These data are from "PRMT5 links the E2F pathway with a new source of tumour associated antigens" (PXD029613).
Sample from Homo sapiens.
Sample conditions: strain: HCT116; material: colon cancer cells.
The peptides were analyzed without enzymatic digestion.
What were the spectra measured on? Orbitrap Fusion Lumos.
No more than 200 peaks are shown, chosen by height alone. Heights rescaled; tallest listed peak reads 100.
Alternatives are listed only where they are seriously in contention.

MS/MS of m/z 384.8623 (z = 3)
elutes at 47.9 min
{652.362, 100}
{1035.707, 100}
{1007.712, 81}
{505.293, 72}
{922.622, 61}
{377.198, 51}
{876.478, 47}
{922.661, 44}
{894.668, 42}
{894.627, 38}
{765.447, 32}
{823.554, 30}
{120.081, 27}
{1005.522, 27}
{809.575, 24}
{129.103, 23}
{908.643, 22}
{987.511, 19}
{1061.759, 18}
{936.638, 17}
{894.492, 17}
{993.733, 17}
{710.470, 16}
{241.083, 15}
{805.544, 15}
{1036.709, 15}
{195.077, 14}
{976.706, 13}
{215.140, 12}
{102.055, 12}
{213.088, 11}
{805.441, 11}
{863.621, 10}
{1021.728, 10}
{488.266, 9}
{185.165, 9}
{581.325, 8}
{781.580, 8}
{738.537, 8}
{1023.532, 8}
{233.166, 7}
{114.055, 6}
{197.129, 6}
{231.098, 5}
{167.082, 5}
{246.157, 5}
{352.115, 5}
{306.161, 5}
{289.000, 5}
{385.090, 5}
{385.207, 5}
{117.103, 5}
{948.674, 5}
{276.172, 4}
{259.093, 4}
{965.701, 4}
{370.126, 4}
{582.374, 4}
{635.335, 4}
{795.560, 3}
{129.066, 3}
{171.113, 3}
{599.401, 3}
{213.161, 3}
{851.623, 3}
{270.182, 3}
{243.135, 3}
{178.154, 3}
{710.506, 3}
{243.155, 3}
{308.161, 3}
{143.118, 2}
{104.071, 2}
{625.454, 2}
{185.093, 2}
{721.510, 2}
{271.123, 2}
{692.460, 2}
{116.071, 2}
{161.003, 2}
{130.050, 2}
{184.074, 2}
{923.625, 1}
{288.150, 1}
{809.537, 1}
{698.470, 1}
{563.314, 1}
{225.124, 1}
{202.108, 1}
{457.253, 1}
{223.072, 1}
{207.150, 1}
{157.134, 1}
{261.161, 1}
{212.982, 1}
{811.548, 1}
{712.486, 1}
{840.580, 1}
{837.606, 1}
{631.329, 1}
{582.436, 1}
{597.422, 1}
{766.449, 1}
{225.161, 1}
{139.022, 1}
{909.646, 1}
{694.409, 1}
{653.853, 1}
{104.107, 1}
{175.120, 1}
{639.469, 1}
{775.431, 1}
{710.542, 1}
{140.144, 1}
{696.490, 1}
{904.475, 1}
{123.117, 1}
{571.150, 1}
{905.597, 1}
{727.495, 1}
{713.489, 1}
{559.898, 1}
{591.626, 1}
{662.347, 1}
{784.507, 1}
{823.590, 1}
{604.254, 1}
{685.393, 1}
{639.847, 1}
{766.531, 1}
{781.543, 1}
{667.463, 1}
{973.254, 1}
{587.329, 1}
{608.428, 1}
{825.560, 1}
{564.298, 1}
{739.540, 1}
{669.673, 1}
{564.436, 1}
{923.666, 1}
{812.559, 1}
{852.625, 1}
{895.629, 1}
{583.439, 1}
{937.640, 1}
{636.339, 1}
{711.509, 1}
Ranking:
#1 EEELFKMRA (confident)
Molecular formula: C50H81N13O16S
Mass error: +0.5 ppm
Matched intensity: 34%
Bonds covered: 7 of 8
Source protein: Ran-specific GTPase-activating protein (RANBP1, P43487)
Precursor neutral mass: 1151.565 Da
Stretches of unproven order: R8-A9
Identified fragments: a1 = 102.055, immonium F = 120.081, a2 = 231.098, b2-H2O = 241.083, y2 = 246.157, b2 = 259.093, b3-H2O = 370.126, y3 = 377.198, y4-NH3 = 488.266, y4 = 505.293, FKMR internal = 563.314, y5-NH3 = 635.335, y5-NH3 isotope = 636.339, y5 = 652.362, y6 = 765.447, y6 isotope = 766.449, y7-H2O = 876.478, y7 = 894.492, y8-H2O = 1005.522, y8 = 1023.532